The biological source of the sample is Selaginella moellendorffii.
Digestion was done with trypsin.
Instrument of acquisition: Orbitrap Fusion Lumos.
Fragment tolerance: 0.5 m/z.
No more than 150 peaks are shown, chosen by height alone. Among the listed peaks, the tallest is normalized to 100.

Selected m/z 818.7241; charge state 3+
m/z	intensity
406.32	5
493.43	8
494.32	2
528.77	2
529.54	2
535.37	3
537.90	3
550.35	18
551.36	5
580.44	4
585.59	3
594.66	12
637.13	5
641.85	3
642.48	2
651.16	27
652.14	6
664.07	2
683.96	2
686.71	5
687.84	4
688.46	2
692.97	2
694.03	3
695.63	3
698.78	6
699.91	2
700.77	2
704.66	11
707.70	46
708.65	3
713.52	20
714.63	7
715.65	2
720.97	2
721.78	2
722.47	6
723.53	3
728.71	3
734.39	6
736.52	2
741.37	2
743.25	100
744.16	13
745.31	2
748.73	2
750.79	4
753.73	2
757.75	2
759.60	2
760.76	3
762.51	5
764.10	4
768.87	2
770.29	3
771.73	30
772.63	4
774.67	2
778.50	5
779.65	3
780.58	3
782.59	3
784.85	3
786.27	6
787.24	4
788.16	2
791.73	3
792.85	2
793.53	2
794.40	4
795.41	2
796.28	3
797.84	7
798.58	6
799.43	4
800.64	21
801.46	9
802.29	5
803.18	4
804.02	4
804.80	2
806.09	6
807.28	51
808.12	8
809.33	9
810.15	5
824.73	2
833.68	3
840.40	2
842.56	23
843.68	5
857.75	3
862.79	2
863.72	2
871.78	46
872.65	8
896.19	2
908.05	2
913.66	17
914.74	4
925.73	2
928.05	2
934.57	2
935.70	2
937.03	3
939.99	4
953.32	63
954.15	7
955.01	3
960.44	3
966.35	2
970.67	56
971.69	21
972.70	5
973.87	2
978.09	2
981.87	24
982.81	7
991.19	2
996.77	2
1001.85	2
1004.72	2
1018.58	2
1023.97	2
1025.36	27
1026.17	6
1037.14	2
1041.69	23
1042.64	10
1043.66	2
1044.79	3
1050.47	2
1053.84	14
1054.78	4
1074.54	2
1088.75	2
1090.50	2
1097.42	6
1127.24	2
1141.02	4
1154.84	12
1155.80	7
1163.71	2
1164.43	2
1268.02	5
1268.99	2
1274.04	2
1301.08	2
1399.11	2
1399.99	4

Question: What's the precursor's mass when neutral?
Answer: In daltons, 2453.150, from (m/z − 1.00728) × 3.

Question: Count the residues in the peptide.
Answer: It has 23 residues.

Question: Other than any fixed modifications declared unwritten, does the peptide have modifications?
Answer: The answer is no.

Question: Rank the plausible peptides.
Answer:
  KYQDEGHDTIILAGAEYGSGSSR	confident

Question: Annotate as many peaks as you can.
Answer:
406.32 → y4
493.43 → y5
494.32 → y5 isotope
535.37 → b4
550.35 → y6
551.36 → y6 isotope
594.66 → b10²⁺
651.16 → b11²⁺
707.70 → b12²⁺
713.52 → y7
714.63 → y7 isotope
743.25 → b13²⁺
771.73 → b14²⁺
807.28 → b15²⁺
842.56 → y8
843.68 → y8 isotope
871.78 → b16²⁺
913.66 → y9
914.74 → y9 isotope
953.32 → b17²⁺
970.67 → y10
971.69 → y10 isotope
981.87 → b18²⁺
1025.36 → b19²⁺
1041.69 → y11
1042.64 → y11 isotope
1053.84 → b20²⁺
1154.84 → y12 or y22-H2O²⁺

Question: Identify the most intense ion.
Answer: The ion b13²⁺ gives the peak at m/z 743.25; it corresponds to the first 13 residues (KYQDEGHDTIILA), charge 2+.

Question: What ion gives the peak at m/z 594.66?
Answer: m/z: 594.66 | Ion: b10²⁺ | Description: the first 10 residues (KYQDEGHDTI), charge 2+

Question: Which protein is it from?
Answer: Aconitate hydratase (SELMODRAFT_133937, D8T7Z2), residues 771 to 793; the same sequence is also encoded elsewhere (other genes: 1).